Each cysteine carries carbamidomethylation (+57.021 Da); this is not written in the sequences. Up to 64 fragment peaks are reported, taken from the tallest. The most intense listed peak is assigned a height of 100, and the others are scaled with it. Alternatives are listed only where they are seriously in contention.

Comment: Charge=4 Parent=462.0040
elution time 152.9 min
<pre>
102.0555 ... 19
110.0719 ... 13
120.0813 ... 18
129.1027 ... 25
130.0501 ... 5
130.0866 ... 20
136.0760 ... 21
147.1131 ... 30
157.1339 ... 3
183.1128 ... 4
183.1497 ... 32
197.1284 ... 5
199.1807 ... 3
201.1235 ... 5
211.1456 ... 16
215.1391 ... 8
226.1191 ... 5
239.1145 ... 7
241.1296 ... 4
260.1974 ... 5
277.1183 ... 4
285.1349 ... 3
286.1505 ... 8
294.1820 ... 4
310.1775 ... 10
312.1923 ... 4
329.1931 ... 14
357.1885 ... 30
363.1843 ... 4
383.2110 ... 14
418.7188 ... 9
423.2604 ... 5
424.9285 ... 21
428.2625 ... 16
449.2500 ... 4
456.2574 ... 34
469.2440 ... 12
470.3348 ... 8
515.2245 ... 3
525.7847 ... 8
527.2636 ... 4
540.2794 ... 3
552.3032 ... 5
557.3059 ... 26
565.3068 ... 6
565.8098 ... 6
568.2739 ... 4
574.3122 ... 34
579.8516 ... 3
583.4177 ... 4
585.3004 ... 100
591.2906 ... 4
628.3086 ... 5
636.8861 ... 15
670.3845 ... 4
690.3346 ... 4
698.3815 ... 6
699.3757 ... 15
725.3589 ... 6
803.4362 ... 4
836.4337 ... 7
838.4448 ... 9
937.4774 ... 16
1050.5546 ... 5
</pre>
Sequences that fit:
#1 REAVELPLTHFELYK (0.99)
Modified residues: none
Calculated monoisotopic mass: 1843.9832 Da
Mass error: +2.0 ppm
Residues the ladder does not order: R1-E2
Peak assignments: {"E immonium": 102.0555, "H immonium": 110.0719, "F immonium": 120.0813, "y1-H2O": 129.1027, "y1-NH3": 130.0866, "Y immonium": 136.0760, "y1": 147.1131, "LP-CO internal": 183.1497, "LT-H2O internal": 197.1284, "LP internal": 211.1456, "LT internal": 215.1391, "TH internal": 239.1145, "FE internal": 277.1183, "HF internal": 285.1349, "b2": 286.1505, "PLT-H2O internal": 294.1820, "y2": 310.1775, "PLT internal": 312.1923, "a3": 329.1931, "b3": 357.1885, "y9^3": 383.2110, "y6^2": 418.7188, "y3": 423.2604, "a4": 428.2625, "PLTH internal": 449.2500, "b4": 456.2574, "y7^2": 469.2440, "THFE internal": 515.2245, "y8^2": 525.7847, "HFEL internal": 527.2636, "y4": 552.3032, "a5": 557.3059, "b10-NH3^2": 565.3068, "b10-NH3^2 M+1": 565.8098, "b5-NH3": 568.2739, "y9^2": 574.3122, "b5": 585.3004, "a6": 670.3845, "b6": 698.3815, "y5": 699.3757, "PLTHFE internal": 725.3589, "y6": 836.4337, "y7": 937.4774, "y8": 1050.5546}

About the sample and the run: Sample organism: Homo sapiens. Recorded for this sample: method: Q Exactive, LC-MS/MS. Fragmentation = HCD.